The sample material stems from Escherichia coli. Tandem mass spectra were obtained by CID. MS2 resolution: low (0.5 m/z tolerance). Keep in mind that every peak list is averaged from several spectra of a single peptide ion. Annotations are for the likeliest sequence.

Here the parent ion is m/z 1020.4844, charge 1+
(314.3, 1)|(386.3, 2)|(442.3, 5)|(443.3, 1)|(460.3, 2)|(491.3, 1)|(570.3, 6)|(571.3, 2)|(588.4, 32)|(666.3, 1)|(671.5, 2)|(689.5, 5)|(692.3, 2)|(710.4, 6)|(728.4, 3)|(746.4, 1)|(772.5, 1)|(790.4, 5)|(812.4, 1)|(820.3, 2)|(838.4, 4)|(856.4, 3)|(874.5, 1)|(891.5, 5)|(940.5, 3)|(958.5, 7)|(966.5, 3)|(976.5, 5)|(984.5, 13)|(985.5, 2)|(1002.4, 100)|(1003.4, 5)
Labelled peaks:
mz,ion
1002.4,prec-H2O+
588.4,y5+
891.5,y8+
728.4,b7-H2O+
Proposed peptide: ETTTPSEQK
Certainty: 0.99
Calculated mass: 1019.4771 Da | Backbone bonds with an ion: 2 of 8 | Protein: Glycerol uptake facilitator protein (glpF, P0AER0) | Residues: 270-278 | Taxon: Escherichia coli